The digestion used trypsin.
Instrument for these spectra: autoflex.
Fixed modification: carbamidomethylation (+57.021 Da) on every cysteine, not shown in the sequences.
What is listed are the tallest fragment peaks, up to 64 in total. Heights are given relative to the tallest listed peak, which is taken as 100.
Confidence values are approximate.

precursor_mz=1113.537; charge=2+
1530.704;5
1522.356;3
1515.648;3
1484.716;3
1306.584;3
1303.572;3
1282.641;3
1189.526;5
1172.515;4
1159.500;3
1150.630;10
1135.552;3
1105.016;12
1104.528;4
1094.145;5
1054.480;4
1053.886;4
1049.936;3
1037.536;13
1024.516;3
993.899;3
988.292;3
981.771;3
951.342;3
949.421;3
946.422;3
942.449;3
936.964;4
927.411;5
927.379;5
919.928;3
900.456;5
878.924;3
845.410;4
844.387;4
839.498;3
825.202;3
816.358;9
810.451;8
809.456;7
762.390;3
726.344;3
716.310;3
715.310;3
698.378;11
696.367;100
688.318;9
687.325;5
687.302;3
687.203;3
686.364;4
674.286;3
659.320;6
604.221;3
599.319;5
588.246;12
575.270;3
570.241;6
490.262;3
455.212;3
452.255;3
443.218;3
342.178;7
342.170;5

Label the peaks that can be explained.
342.178 y3 +SVH; 443.218 y4 +T; 599.319 y6 +GV; 696.367 y7 +P; 809.456 y8 +L; 1037.536 y10 +NN; 1150.630 y11 +L; 588.246 b5; 687.325 b6 +V; 816.358 b7 +E; 1189.526 b10 +EML; 1303.572 b11 +N; 1530.704 b13 +NL; 455.212 b4-H2O; 570.241 b5-H2O; 927.379 b8-H2O; 659.320 a6; 1104.528 precursor-H2O 2+; 1105.016 precursor-NH3 2+

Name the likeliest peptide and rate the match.
ETIEDVEEMLNNLPGVTSVH [0.99]

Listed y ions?
y3, y4, y6, y7, y8, y10 and y11.

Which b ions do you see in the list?
b5, b6, b7, b10, b11 and b13.

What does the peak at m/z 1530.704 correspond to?
The peak at m/z 1530.704 belongs to b13, i.e. the first 13 residues (ETIEDVEEMLNNL), charge 1+.